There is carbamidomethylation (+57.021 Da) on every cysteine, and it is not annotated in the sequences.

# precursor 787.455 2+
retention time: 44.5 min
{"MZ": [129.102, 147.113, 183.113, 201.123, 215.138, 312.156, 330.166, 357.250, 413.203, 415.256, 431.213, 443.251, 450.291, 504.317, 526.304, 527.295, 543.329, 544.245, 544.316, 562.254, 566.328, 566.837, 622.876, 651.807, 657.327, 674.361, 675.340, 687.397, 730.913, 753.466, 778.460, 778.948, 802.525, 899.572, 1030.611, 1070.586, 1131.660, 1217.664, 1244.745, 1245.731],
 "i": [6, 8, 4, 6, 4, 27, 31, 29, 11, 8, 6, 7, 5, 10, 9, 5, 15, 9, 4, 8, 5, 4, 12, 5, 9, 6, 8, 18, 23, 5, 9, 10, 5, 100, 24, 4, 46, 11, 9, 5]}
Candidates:
  ISEITMPGKIFPLK, 99%
Mods: none | Monoisotopic mass: 1572.8949 Da | Share of listed intensity explained: 84% | Bonds covered: 10 of 13
Peak assignments:
| m/z | ion |
|---|---|
| 129.10 | y(1)-18 |
| 147.11 | y(1) |
| 183.11 | b(2)-18 |
| 201.12 | b(2) |
| 215.14 | int. IT |
| 312.16 | b(3)-18 |
| 330.17 | b(3) |
| 357.25 | y(3) |
| 415.26 | a(4) |
| 431.21 | int. SEIT |
| 443.25 | b(4) |
| 450.29 | y(8)^2+ |
| 504.32 | y(4) |
| 543.33 | int. PGKIF |
| 622.88 | y(11)^2+ |
| 657.33 | b(6)-18 |
| 675.34 | b(6) |
| 687.40 | y(12)^2+ |
| 730.91 | y(13)^2+ |
| 778.95 | precursor-17^2+ |
| 802.53 | y(7) |
| 899.57 | y(8) |
| 1030.61 | y(9) |
| 1070.59 | b(10) |
| 1131.66 | y(10) |
| 1217.66 | b(11) |
| 1244.75 | y(11) |

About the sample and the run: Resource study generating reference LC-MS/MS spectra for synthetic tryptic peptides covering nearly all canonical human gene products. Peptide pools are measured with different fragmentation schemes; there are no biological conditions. Sample conditions: run type: standard. Fragmentation by HCD. Sample: chemically synthesised peptides.